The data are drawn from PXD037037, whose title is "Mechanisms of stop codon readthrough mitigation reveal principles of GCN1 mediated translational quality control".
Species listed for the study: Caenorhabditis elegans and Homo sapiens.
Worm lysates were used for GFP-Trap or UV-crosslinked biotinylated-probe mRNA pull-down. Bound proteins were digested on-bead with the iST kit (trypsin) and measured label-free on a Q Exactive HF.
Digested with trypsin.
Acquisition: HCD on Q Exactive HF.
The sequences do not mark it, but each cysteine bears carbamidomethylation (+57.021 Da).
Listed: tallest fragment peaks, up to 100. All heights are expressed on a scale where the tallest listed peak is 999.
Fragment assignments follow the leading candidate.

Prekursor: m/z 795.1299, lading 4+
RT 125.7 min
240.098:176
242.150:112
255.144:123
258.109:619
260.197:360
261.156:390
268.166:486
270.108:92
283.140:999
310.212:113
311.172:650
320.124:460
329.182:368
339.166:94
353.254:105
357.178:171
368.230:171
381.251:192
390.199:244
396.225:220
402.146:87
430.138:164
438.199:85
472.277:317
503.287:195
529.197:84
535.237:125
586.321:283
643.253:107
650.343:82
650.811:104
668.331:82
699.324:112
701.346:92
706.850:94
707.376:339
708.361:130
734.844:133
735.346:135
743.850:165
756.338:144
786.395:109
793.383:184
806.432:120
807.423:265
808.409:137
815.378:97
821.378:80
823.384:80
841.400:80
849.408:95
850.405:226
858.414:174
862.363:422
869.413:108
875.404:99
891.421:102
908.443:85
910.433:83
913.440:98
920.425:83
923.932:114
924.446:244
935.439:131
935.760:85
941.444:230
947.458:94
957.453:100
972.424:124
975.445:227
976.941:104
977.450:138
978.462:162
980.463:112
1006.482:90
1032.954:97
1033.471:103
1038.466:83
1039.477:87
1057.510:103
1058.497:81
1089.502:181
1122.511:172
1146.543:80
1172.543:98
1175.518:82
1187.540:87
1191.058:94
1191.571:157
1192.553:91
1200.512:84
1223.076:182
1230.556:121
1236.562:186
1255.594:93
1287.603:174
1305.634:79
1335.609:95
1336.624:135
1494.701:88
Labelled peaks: 260.197: y2+ +IK, 472.277: y4+ +PD, 862.363: y7+ +CDN[+0.9840], 975.445: y8+ +I, 1122.511: y9+ +F, 1236.562: y10+ +N, 1335.609: y11+ +V, 976.941: y17++, 258.109: b3+ +EAG, 357.178: b4+ +V, 240.098: b3-H2O+, 339.166: b4-H2O+, 329.182: a4+, 270.108: PDG internal, 430.138: PDGC internal, 535.237: NFIC internal, 643.253: PDGCVN internal, 977.450: y17++ isotope, 1336.624: y11+ isotope
Top hit: EAGVPDGCVNIIHGQHSAVNFICDN[+0.9840]PDIK
ID confidence: weak
Runners-up: none found